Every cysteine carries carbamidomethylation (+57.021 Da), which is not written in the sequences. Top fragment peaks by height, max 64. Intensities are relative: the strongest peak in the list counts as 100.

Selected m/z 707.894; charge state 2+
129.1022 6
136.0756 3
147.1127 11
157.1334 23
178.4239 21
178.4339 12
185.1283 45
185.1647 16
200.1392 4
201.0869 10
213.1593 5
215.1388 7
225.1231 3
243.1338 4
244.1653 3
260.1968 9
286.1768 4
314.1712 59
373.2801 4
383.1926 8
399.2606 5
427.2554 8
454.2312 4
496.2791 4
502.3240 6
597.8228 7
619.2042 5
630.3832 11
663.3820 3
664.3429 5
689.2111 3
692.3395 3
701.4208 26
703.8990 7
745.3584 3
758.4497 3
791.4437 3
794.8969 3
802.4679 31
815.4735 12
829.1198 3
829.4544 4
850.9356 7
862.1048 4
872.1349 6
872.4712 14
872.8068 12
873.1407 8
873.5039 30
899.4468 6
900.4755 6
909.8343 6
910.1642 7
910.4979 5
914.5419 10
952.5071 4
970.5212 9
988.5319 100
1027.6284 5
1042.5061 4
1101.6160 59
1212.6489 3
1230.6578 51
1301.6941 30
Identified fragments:
| m/z | ion |
|---|---|
| 147.1127 | y1+ |
| 260.1968 | y2+ |
| 373.2801 | y3+ |
| 502.3240 | y4+ |
| 630.3832 | y5+ |
| 701.4208 | y6+ |
| 802.4679 | y7+ |
| 873.5039 | y8+ |
| 988.5319 | y9+ |
| 1101.6160 | y10+ |
| 1230.6578 | y11+ |
| 1301.6941 | y12+ |
| 185.1283 | b2+ |
| 314.1712 | b3+ |
| 427.2554 | b4+ |
| 1042.5061 | b10+ |
| 129.1022 | y1-H2O+ |
| 970.5212 | y9-H2O+ |
| 1212.6489 | y11-H2O+ |
| 157.1334 | a2+ |
| 286.1768 | a3+ |
| 399.2606 | a4+ |
| 201.0869 | int. AE |
| 215.1388 | int. EL-CO |
| 225.1231 | int. EL-H2O |
| 243.1338 | int. EL |
Peptide call: IAELS(fo)ATAQEIIK
Conf.: 0.90
Other contenders: none found
Formula: C62H107N15O22
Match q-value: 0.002
Protein match: Apolipoprotein B-100 (APOB, P04114)
Residues: 4466-4478
Taxon: Homo sapiens
Measured neutral mass: 1413.773 Da

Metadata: The sample was obtained from Homo sapiens. Immunoprecipitated proteins in 2 M urea, reduced with DTT, alkylated with iodoacetamide, digested with LysC then trypsin, C18 desalted. Label-free nanoLC 80 min gradient on Orbitrap Fusion Lumos. Conditions of this sample: material: synovial fluid, immunoprecipitated; clinical group: rheumatoid arthritis. Enzyme: trypsin. Acquisition details: instrument Orbitrap Fusion Lumos, fragmentation HCD.